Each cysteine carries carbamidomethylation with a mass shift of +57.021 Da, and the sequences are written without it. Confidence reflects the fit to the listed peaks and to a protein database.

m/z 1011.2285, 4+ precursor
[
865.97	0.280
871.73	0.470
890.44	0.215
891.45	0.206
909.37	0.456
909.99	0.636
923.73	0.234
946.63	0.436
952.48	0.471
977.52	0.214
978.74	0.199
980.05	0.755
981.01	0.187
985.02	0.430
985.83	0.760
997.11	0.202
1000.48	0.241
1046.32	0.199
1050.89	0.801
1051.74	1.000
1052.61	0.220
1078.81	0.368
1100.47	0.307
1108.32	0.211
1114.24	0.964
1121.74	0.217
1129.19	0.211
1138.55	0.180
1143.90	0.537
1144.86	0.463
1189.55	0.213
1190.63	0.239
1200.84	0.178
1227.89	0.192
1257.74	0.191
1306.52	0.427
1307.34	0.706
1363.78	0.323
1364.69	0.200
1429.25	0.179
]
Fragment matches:
* 890.44 = b8
* 909.37 = y24^3
* 977.52 = b9
* 985.02 = y26^3
* 1050.89 = y18^2
* 1051.74 = y28^3
* 1100.47 = y19^2
* 1143.90 = y20^2
* 1189.55 = b11
* 1257.74 = y22^2
* 1306.52 = y23^2
Best match: GDSEEGEWSLVQNPDISVAAIDNGLAFPYKHPDEWR
Probability: 0.90
Monoisotopic mass: 4040.8817 Da
Matched intensity: 32%
Backbone bonds with an ion: 10 of 35
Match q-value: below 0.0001

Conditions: Sample organism: Magallana gigas. Recorded for this sample: material: gill mitochondria; extract: phosphoprotein-enriched mitochondrial proteins. The proteins had been digested by trypsin. Fragment tolerance: 0.5 m/z.